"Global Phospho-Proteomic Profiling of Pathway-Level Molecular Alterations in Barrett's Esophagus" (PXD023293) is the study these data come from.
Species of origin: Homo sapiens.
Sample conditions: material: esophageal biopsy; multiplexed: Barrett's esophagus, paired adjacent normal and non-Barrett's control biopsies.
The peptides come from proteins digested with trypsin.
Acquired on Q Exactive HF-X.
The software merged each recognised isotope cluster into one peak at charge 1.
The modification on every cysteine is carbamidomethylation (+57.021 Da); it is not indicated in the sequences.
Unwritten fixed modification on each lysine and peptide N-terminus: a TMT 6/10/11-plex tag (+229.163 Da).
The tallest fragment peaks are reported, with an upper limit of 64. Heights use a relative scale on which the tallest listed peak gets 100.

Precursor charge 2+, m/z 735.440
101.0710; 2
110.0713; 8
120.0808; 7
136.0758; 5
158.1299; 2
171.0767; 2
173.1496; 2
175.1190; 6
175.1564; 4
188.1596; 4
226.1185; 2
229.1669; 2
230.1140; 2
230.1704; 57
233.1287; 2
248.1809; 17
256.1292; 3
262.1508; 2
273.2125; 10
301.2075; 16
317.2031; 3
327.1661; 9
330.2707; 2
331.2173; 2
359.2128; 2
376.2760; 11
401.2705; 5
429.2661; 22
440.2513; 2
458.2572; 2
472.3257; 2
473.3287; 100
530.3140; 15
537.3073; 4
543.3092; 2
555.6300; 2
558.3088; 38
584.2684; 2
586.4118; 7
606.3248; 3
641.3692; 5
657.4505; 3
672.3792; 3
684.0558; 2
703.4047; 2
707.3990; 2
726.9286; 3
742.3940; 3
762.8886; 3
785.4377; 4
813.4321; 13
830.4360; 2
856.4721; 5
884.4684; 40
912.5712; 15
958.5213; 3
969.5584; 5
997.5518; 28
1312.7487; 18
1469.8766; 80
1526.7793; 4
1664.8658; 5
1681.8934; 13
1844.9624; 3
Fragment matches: y1 +K at 376.2760, y2 +P at 473.3287, y3 +I at 586.4118, y4 +A at 657.4505, y7 +PSA at 912.5712, b1 +A at 301.2075, b2 +Q at 429.2661, b3 +E at 558.3088, b5 +PS at 742.3940, b6 +A at 813.4321, b7 +A at 884.4684, b8 +I at 997.5518, a1 at 273.2125, a2 at 401.2705, a3 at 530.3140, a6 at 785.4377, a7 at 856.4721, a8 at 969.5584, parent-NH3^2 at 726.9286, parent at 1469.8766, SAA internal at 230.1140, PSA internal at 256.1292, PSAA internal at 327.1661, PSAAI internal at 440.2513, PSAAIP internal at 537.3073, imm Q at 101.0710, whole tag at 230.1704
Suggested sequence: AQEPSAAIPK 99%
Bond coverage: 8 of 9 | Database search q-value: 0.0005 | From protein: Splicing factor 3A subunit 1 (SF3A1, Q15459) | Location: 106-115 | Species: Homo sapiens | Neutral mass: 1468.865 Da | Residues whose order the peaks leave open: P4-S5